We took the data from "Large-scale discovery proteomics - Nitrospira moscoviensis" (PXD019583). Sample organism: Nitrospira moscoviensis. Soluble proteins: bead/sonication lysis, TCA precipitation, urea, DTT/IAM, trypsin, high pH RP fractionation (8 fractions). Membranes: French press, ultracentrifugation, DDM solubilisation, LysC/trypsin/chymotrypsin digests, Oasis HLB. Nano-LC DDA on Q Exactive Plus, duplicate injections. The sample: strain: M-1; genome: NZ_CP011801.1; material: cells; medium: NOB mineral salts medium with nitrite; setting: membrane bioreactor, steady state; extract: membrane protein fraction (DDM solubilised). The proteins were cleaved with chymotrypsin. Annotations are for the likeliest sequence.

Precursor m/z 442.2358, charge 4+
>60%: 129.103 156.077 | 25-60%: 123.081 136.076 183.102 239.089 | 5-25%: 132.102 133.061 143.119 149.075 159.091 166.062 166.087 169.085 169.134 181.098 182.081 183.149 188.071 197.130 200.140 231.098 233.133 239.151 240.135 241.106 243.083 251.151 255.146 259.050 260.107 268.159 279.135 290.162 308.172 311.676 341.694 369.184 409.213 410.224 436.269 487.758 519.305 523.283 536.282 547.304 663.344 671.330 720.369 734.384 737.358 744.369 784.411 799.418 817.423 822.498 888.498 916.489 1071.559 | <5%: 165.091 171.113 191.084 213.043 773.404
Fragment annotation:
- 156.08: y1
- 255.15: y2
- 487.76: y8 2+
- 1071.56: y9
- 536.28: y9 2+
- 260.11: b2
- 243.08: b2-NH3
- 308.17: internal-GIH
- 436.27: internal-KGIH
- 136.08: Imm-Y
Candidate peptides:
1. MQKGIHPVYREATVH | 90%
Formula: C78H124N24O21S
Theoretical neutral mass: 1764.9094 Da
Cleavages seen: 5 of 14
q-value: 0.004
Protein match: Large ribosomal subunit protein bL31 (rpmE, A0A0K2G8I7)
Location: 1-15
Organism: Nitrospira moscoviensis
Measured neutral mass: 1764.914 Da
Order not fixed by the main ion series: M1-Q2, K3-H6, V8-T13